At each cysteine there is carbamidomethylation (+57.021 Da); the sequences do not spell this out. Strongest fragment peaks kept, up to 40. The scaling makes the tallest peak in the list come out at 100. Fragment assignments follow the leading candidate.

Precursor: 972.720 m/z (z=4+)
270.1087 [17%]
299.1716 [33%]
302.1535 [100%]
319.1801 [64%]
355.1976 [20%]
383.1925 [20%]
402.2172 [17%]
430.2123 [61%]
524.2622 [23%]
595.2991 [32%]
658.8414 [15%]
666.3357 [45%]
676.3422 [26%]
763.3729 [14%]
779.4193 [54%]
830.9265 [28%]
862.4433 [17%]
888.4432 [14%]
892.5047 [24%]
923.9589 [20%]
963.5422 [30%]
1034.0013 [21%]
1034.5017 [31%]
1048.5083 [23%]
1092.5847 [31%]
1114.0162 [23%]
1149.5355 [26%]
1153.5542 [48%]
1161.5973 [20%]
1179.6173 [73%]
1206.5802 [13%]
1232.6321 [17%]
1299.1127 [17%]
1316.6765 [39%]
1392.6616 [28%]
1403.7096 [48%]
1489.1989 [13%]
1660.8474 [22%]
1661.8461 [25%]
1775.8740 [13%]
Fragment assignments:
y3: 524.2622
y4: 595.2991
y5: 666.3357
y6: 779.4193
y7: 892.5047
y8: 963.5422
y9: 1092.5847
y10: 1179.6173
y11: 1316.6765
y11^2+: 658.8414
y12: 1403.7096
y15: 1660.8474
y15^2+: 830.9265
y16: 1775.8740
y16^2+: 888.4432
y17^2+: 923.9589
y19^2+: 1034.0013
y20^2+: 1114.0162
y21^2+: 1149.5355
y24^2+: 1299.1127
y28^2+: 1489.1989
y33^3+: 1153.5542
b3: 302.1535
b4: 430.2123
b17: 1661.8461
y10-H2O: 1161.5973
a4: 402.2172
int(PDG): 270.1087
int(GLQ): 299.1716
int(PDGI): 383.1925
y19^2+ 13C: 1034.5017
Peptide call: MGLQPDGIVGHSVGELACGYADGSLSHSEAILAAYWR (confident, 99%)
Modifications: only the fixed ones
Monoisotopic mass: 3886.8407 Da
Intensity explained: 82%
Neutral mass: 3886.851 Da
Stretches of unproven order: M1-L3, P5-V9, G10-V13, G14-L16, G19-Y20, G23-L25, Y35-R37

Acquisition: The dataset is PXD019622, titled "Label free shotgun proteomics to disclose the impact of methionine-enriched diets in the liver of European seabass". Sample organism: Dicentrarchus labrax. European seabass juveniles were fed plant-based diets with four dietary methionine levels (0.77%, 1%, 1.36% and 1.66% w/w; 1% is the reference diet) for 85 days in triplicate tanks. Liver proteomes of three fish per tank (nine per diet) were compared by label-free shotgun proteomics to assess the hepatic response to methionine supplementation. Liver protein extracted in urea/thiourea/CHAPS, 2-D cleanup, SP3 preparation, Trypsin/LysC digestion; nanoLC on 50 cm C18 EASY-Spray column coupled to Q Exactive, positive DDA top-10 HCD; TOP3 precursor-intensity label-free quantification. Recorded for this sample: material: liver; time: 85 days of feeding. Protein cleavage by trypsin. Spectra were acquired on Q Exactive.